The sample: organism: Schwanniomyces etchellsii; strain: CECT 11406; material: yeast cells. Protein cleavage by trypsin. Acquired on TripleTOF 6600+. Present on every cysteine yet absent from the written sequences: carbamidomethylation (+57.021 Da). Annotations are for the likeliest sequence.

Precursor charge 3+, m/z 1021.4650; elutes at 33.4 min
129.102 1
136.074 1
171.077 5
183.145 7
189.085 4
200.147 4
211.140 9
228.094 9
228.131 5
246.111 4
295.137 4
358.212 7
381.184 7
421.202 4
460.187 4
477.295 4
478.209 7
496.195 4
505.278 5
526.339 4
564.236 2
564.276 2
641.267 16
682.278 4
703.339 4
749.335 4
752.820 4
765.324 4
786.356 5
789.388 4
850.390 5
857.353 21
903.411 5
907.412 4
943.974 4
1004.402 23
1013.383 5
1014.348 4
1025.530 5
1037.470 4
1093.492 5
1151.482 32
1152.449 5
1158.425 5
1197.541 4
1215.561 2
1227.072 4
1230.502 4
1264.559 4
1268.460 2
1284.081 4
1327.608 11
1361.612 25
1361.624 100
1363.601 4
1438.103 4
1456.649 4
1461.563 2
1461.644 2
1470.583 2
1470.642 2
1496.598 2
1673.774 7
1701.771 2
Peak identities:
129.102 y1-H2O
136.074 imm. Y
171.077 b2-H2O
189.085 b2
228.094 b3-H2O
246.111 b3
358.212 PIF internal
478.209 y4
496.195 b5
505.278 PIFF internal
641.267 y5
682.278 b7
857.353 y7
943.974 y16^2+
1004.402 y8
1013.383 b10
1151.482 y9
1158.425 b11-H2O
1264.559 y10
1284.081 y22^2+
1327.608 y23^2+
1361.624 y11
1673.774 a16
1701.771 b16
Match: TSGYSDATDDYKNLGIPIFFSEYGCNK, probability 0.99
Intensity explained: 62%; Cleavages seen: 14 of 26; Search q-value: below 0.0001; Measured neutral mass: 3061.373 Da